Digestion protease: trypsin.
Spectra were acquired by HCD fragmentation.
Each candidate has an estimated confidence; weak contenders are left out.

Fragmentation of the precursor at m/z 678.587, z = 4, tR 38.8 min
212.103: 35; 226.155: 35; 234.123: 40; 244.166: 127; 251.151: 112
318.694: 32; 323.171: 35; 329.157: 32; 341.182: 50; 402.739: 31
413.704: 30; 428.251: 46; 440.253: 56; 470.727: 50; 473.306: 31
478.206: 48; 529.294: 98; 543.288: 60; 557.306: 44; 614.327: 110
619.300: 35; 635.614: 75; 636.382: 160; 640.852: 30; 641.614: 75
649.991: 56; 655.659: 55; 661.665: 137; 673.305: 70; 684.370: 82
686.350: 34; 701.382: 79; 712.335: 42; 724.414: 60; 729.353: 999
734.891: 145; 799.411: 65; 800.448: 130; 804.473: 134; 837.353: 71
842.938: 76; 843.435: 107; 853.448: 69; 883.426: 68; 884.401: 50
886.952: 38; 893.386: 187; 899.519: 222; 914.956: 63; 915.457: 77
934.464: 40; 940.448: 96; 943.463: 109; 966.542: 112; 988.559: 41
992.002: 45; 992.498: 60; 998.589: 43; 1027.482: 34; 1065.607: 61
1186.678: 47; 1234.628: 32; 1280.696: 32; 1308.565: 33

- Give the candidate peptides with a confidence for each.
  (carb)-ERLTADPGGSSETSSQVLENHTKPK
ID confidence: confident, 99%

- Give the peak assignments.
  212.103 internal PGG
226.155 y2-H2O
244.166 y2
329.157 b2
413.704 b7 2+
428.251 internal SQVL
470.727 b9 2+
473.306 y4
543.288 b4
614.327 b5
640.852 y11 2+
661.665 y19 3+
684.370 y12 2+
724.414 y6
729.353 b6
734.891 y13 2+
799.411 y14 2+
842.938 y15 2+
843.435 y15 2+ iso1
853.448 y7
883.426 b8
914.956 y17 2+
915.457 y17 2+ iso1
934.464 y18-H2O 2+
940.448 b9
943.463 y18 2+
966.542 y8
992.002 y19 2+
992.498 y19 2+ iso1
1027.482 b10
1065.607 y9
1280.696 y11

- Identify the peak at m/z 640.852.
  m/z 640.852 = y11 2+; the last 11 residues (SQVLENHTKPK), charge 2+.